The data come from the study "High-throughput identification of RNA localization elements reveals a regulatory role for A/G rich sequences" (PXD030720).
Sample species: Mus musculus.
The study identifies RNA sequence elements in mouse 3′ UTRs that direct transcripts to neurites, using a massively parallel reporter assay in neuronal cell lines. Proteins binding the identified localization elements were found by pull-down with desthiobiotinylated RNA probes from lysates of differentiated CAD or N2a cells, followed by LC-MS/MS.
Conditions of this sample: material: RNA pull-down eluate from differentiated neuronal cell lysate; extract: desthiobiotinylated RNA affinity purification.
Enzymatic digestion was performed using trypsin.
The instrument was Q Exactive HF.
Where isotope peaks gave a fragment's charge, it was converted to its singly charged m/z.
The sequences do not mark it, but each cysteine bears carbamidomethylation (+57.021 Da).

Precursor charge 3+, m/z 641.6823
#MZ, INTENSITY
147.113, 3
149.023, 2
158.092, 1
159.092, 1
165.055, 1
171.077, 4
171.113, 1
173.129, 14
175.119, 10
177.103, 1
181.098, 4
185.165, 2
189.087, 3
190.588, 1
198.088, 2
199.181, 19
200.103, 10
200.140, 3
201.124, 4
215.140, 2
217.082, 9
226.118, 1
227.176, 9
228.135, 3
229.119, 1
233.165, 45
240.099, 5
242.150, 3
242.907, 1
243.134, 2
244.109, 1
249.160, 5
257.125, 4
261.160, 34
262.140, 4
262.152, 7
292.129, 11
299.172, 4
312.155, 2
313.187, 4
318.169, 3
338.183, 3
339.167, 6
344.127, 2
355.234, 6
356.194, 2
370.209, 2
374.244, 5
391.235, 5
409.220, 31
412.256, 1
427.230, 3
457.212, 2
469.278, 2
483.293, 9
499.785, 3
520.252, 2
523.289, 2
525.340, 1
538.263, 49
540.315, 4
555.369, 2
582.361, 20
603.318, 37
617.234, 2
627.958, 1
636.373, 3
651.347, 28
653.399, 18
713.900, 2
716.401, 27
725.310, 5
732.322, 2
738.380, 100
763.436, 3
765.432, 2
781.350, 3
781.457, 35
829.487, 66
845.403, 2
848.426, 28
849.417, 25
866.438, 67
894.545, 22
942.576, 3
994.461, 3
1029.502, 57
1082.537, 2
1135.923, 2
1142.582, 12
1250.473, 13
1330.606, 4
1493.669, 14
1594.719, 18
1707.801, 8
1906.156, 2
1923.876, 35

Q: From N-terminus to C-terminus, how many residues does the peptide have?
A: The peptide is 16 residues long.

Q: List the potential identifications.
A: LLQQVAQIYQSIEFSR
Confidence in the match: confident, 99%

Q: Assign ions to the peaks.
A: 175.119 is y1; 262.152 is y2; 409.220 is y3; 538.263 is y4; 651.347 is y5; 738.380 is y6; 866.438 is y7; 1029.502 is y8; 1142.582 is y9; 227.176 is b2; 355.234 is b3; 483.293 is b4; 582.361 is b5; 653.399 is b6; 781.457 is b7; 894.545 is b8; 158.092 is y1-NH3; 520.252 is y4-H2O; 848.426 is y7-H2O; 849.417 is y7-NH3; 636.373 is b6-NH3; 199.181 is a2; 171.113 is internal VA; 173.129 is internal SI-CO; 200.103 is internal AQ; 200.140 is internal QV-CO; 201.124 is internal SI; 215.140 is internal IE-CO; 228.135 is internal QV; 242.150 is internal LQ; 243.134 is internal IE; 257.125 is internal QQ; 292.129 is internal YQ; 299.172 is internal QVA; 313.187 is internal AQI; 356.194 is internal QQV; 370.209 is internal LQQ; 412.256 is internal VAQI; 427.230 is internal QQVA; 469.278 is internal LQQV

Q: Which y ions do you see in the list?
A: y1, y2, y3, y4, y5, y6, y7, y8 and y9.